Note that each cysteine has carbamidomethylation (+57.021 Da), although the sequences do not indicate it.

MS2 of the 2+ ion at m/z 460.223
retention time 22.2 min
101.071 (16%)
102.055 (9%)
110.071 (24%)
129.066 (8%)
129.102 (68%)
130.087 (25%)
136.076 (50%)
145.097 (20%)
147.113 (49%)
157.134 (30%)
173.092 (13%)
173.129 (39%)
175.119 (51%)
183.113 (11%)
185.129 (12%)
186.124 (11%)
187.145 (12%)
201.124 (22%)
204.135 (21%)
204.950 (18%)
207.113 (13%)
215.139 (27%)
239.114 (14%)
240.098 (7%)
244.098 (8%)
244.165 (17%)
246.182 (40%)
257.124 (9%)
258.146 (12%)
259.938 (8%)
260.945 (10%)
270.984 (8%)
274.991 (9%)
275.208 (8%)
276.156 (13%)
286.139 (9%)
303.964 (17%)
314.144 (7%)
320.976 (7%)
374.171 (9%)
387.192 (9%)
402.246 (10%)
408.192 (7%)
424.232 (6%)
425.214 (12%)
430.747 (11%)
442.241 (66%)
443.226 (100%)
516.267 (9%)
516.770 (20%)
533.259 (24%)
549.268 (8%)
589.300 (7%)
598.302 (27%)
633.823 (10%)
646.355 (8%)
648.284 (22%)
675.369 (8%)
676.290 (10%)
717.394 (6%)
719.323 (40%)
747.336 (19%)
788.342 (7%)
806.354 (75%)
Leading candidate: ISADGAEEK
Match confidence: very high
PTMs: none | Formula: C37H62N10O17 | Calculated monoisotopic mass: 918.4294 Da | Cleavages seen: 6 of 8 | Measured neutral mass: 918.431 Da
What each peak is:
y1	147.11
y2	276.16
y5	533.26
y6	648.28
y7	719.32
y8	806.35
b2	201.12
b4	387.19
y1-H2O	129.10
y1-NH3	130.09
y2-H2O	258.15
y8-H2O	788.34
b2-H2O	183.11
a2	173.13
a3	244.17
E immonium	102.06

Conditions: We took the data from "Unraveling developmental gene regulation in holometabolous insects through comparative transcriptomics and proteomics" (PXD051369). The sample comes from Bombyx mori. enzyme=trypsin. Mass spectrometer Orbitrap Exploris 480, fragmentation HCD.